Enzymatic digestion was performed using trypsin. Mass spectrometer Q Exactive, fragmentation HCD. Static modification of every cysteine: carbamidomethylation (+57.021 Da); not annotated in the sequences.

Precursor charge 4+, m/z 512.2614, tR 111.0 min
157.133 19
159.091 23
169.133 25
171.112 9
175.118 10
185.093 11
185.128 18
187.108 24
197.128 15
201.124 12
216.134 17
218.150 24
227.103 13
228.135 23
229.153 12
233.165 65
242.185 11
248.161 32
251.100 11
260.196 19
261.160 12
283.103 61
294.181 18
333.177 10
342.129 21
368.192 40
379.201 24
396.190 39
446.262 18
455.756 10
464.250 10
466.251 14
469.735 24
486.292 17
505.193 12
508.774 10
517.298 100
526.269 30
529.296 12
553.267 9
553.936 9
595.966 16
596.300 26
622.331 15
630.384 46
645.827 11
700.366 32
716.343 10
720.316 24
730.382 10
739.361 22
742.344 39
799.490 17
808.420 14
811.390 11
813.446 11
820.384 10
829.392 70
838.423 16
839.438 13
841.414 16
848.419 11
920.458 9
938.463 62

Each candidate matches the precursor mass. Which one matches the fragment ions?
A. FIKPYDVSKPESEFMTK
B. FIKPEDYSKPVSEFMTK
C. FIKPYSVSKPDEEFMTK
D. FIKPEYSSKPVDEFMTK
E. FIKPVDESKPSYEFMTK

B. Matches (b and y ions) = 8 for A, 13 for B, 7 for C, 8 for D and 7 for E.

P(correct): 99%
Matched peaks: 829.392 y14++, 233.165 a2+, 938.463 y8+, 742.344 y6+, 248.161 y2+, 526.269 y4+, 596.300 y15+++ 13C, 469.735 y8++, 720.316 internal PEDYSK, 379.201 y3+, 342.129 internal PED, 595.966 y15+++, 841.414 y7+, 505.193 internal PEDY, 261.160 b2+, 716.343 y12++, 820.384 y14-H2O++, 730.382 b6+, 553.267 y14+++, 920.458 y8-H2O+